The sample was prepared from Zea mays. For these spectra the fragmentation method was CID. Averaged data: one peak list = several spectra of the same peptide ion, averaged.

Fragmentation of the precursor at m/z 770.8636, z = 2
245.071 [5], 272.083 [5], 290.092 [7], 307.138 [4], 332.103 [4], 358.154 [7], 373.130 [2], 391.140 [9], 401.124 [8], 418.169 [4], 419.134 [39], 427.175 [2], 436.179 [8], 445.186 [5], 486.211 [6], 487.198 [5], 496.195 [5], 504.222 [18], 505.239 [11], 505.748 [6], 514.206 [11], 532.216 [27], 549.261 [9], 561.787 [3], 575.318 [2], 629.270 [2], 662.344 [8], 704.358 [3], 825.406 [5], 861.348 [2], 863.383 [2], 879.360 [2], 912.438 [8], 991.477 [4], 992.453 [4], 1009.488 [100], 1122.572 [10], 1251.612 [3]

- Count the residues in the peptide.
  13 amino acid residues.

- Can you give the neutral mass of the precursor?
  1539.713 Da, calculated as (m/z − 1.00728) × 2.

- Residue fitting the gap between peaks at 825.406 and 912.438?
  Taking the difference yields 87.032, in agreement with serine (S), residue mass 87.032.

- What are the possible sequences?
  SSDELPSYLIEC[Carbamidomethyl]K
Match probability: 0.99

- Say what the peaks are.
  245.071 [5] internal DE, 272.083 [5] b3-H2O, 290.092 [7] b3, 307.138 [4] y2, 332.103 [4] internal SDE, 358.154 [7] internal DEL, 373.130 [2] none, 391.140 [9] a4, 401.124 [8] b4-H2O, 418.169 [4] y3-H2O, 419.134 [39] b4, 427.175 [2] none, 436.179 [8] y3, 445.186 [5] internal SDEL, 486.211 [6] none, 487.198 [5] none, 496.195 [5] none, 504.222 [18] a5, 505.239 [11] none, 505.748 [6] none, 514.206 [11] b5-H2O, 532.216 [27] b5, 549.261 [9] y4, 561.787 [3] y9^2, 575.318 [2] none, 629.270 [2] b6, 662.344 [8] y5, 704.358 [3] none, 825.406 [5] y6, 861.348 [2] b8-H2O, 863.383 [2] none, 879.360 [2] b8, 912.438 [8] y7, 991.477 [4] y8-H2O, 992.453 [4] none, 1009.488 [100] y8, 1122.572 [10] y9, 1251.612 [3] y10

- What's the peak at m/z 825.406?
  The ion y6 accounts for m/z 825.406: the last 6 residues (YLIECK), charge 1+.